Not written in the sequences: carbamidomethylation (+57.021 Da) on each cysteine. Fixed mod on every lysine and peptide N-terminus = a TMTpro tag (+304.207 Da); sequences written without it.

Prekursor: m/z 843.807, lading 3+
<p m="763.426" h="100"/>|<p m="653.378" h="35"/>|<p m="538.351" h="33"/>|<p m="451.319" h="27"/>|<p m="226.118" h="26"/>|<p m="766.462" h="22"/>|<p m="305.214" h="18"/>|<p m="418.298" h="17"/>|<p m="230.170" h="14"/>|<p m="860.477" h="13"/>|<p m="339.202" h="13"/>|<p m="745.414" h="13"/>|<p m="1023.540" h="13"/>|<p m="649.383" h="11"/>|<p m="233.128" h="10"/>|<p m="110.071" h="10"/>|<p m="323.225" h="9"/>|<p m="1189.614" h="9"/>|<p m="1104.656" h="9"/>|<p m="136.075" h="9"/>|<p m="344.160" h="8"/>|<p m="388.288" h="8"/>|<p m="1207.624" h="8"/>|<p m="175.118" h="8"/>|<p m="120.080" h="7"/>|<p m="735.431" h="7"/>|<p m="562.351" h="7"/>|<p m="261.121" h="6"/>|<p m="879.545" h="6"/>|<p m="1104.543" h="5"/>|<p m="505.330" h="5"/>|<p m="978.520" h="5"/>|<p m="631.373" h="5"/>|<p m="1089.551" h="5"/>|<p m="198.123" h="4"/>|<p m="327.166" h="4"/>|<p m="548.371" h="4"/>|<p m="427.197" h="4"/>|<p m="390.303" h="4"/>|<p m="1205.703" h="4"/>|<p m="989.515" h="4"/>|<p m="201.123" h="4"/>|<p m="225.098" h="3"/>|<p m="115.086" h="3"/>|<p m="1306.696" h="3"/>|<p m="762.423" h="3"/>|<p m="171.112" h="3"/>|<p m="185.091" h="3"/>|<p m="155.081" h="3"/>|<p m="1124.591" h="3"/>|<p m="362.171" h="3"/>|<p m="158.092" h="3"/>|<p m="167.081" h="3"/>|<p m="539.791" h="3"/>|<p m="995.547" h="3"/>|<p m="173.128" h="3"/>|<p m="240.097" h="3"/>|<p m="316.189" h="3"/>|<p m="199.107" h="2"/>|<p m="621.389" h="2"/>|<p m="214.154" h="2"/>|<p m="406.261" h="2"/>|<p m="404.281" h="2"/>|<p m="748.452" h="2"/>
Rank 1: LSGSNPYTTVTPQIIN(+0.98)SK
Match probability: 99%
Mods: deamidation on N16 | Formula: C100[13C]14H187N23[15N]4O36 | Explained intensity: 78% | Protein: Alpha-actinin-4 (Actn4, P57780) | Protein positions: 606-623 | Measured neutral mass: 2528.399 Da
Matched peaks:
<p m="763.426" h="100"/> b5|<p m="653.378" h="35"/> y3|<p m="538.351" h="33"/> y2|<p m="451.319" h="27"/> y1|<p m="226.118" h="26"/> PQ internal|<p m="766.462" h="22"/> y4|<p m="305.214" h="18"/> tag ion|<p m="418.298" h="17"/> b1|<p m="230.170" h="14"/> unknown|<p m="860.477" h="13"/> b6|<p m="339.202" h="13"/> PQI internal|<p m="745.414" h="13"/> b5-H2O|<p m="1023.540" h="13"/> b7|<p m="649.383" h="11"/> b4|<p m="233.128" h="10"/> PY-CO internal|<p m="110.071" h="10"/> unknown|<p m="323.225" h="9"/> unknown|<p m="1189.614" h="9"/> unknown|<p m="1104.656" h="9"/> y7|<p m="136.075" h="9"/> Imm-Y|<p m="344.160" h="8"/> PYT-H2O internal|<p m="388.288" h="8"/> unknown|<p m="1207.624" h="8"/> b9-H2O|<p m="175.118" h="8"/> unknown|<p m="120.080" h="7"/> unknown|<p m="735.431" h="7"/> a5|<p m="562.351" h="7"/> b3|<p m="261.121" h="6"/> PY internal|<p m="879.545" h="6"/> y5|<p m="1104.543" h="5"/> unknown|<p m="505.330" h="5"/> b2|<p m="978.520" h="5"/> unknown|<p m="631.373" h="5"/> b4-H2O|<p m="1089.551" h="5"/> unknown|<p m="198.123" h="4"/> PQ-CO internal|<p m="327.166" h="4"/> TPQ internal|<p m="548.371" h="4"/> unknown|<p m="427.197" h="4"/> unknown|<p m="390.303" h="4"/> a1|<p m="1205.703" h="4"/> y8|<p m="989.515" h="4"/> unknown|<p m="201.123" h="4"/> TV internal|<p m="225.098" h="3"/> unknown|<p m="115.086" h="3"/> unknown|<p m="1306.696" h="3"/> b10-H2O|<p m="762.423" h="3"/> unknown|<p m="171.112" h="3"/> TP-CO internal|<p m="185.091" h="3"/> unknown|<p m="155.081" h="3"/> unknown|<p m="1124.591" h="3"/> b8|<p m="362.171" h="3"/> PYT internal|<p m="158.092" h="3"/> unknown|<p m="167.081" h="3"/> unknown|<p m="539.791" h="3"/> unknown|<p m="995.547" h="3"/> a7|<p m="173.128" h="3"/> TV-CO internal|<p m="240.097" h="3"/> unknown|<p m="316.189" h="3"/> unknown|<p m="199.107" h="2"/> TP internal|<p m="621.389" h="2"/> a4|<p m="214.154" h="2"/> unknown|<p m="406.261" h="2"/> unknown|<p m="404.281" h="2"/> unknown|<p m="748.452" h="2"/> y4-H2O

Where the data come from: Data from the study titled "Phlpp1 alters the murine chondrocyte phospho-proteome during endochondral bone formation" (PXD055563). Species: Mus musculus. The peptides come from proteins digested with trypsin. Source instrument: Orbitrap Fusion Lumos.